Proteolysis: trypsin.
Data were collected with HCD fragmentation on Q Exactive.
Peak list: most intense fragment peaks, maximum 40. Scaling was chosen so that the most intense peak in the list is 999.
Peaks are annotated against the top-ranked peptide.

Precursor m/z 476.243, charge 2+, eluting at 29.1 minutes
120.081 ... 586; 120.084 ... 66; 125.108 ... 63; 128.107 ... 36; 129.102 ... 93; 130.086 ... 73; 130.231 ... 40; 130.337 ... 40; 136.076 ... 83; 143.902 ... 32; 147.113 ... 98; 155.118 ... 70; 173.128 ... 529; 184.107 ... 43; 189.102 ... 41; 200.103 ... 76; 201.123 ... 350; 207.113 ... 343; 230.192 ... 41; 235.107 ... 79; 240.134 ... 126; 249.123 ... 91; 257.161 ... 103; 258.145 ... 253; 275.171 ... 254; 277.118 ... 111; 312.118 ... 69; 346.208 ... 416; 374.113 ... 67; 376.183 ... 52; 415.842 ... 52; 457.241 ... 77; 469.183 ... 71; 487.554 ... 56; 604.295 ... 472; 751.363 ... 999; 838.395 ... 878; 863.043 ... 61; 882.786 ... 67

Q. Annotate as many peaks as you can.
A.
147.113 → y(1) +K
275.171 → y(2) +Q
346.208 → y(3) +A
604.295 → y(5) +EE
751.363 → y(6) +F
376.183 → y(6)++
838.395 → y(7) +S
201.123 → b(2) +LS
129.102 → y(1)-H2O
130.086 → y(1)-NH3
257.161 → y(2)-H2O
258.145 → y(2)-NH3
457.241 → y(4)-H2O
173.128 → a(2)
200.103 → int AQ
207.113 → int SF-CO
235.107 → int SF
249.123 → int FE-CO
277.118 → int FE
120.081 → imm F

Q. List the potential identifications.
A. {"LSFEEAQK": "confident"}

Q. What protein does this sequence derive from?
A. Glutamate synthase [NADPH] large chain (THSYN_03205, A0A2K8U3T4), residues 710 to 717.